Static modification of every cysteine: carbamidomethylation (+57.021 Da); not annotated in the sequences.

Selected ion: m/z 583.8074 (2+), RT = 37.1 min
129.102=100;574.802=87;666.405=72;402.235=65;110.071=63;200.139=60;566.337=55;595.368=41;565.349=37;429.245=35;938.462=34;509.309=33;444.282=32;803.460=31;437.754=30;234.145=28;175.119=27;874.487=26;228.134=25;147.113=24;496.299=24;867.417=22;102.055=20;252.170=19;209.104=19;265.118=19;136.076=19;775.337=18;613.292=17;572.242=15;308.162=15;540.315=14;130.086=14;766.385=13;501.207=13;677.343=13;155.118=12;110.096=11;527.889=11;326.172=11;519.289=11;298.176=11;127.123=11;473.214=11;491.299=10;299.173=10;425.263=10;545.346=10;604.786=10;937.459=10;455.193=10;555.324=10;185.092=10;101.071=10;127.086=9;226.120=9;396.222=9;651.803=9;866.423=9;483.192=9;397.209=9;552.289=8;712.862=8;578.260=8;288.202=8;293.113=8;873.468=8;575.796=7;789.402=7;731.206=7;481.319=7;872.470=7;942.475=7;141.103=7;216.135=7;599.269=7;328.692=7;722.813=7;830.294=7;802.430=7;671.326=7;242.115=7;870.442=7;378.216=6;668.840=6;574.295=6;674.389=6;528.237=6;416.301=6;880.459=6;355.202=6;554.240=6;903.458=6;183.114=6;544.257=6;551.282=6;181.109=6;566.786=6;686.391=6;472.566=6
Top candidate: EYAHAVAHIR
Conf.: 99%
Other contenders: none found
Precursor mass error: +0.9 ppm | Species: Bacteroides intestinalis | Order not shown by the fragments: none
Interpreted peaks:
- a1, 102.055
- immonium H, 110.071
- immonium Y, 136.076
- y1, 175.119
- a2, 265.118
- y2, 288.202
- b2, 293.113
- y7(2+), 402.235
- y3, 425.263
- y8-NH3(2+), 429.245
- y8(2+), 437.754
- a4, 473.214
- b4-H2O, 483.192
- y4, 496.299
- b4, 501.207
- y9(2+), 519.289
- b5-H2O, 554.240
- b5, 572.242
- prec-H2O(2+), 574.802
- y5, 595.368
- y6, 666.405
- b6, 671.326
- y7, 803.460
- y8, 874.487

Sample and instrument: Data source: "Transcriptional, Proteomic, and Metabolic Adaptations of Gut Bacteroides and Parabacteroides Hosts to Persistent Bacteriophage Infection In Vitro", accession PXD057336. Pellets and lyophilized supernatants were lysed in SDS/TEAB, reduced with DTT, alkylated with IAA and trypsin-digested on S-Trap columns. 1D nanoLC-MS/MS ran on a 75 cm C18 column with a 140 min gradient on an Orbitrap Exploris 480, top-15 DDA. Proteolysis was carried out with trypsin. Recorded with HCD fragmentation (instrument: Orbitrap Exploris 480).